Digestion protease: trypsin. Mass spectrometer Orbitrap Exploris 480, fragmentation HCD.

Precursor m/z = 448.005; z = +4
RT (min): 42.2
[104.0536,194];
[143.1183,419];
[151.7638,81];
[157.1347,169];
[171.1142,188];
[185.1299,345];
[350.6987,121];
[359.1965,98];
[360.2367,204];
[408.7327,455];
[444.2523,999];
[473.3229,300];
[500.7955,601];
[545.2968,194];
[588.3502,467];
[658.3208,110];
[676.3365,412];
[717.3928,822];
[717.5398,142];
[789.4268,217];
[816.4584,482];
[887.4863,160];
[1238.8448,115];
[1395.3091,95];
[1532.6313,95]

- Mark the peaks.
  104.0536 [M immonium]; 143.1183 [int AV-CO]; 157.1347 [int LA-CO]; 171.1142 [int AV]; 185.1299 [int LA]; 359.1965 [y6(2+)]; 360.2367 [y3]; 408.7327 [y7(2+)]; 444.2523 [y8(2+)]; 473.3229 [y4]; 500.7955 [y9(2+)]; 545.2968 [b5]; 588.3502 [y5]; 658.3208 [b6-H2O]; 676.3365 [b6]; 717.3928 [y6]; 789.4268 [b7]; 816.4584 [y7]; 887.4863 [y8]

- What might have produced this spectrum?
  SKITDMLLAVEDIGKR
Probability: 0.99

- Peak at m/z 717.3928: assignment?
  m/z 717.3928, ion y6, the last 6 residues (EDIGKR), charge 1+.

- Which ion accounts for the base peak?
  mz=444.2523; ion=y8(2+); description=the last 8 residues (AVEDIGKR), charge 2+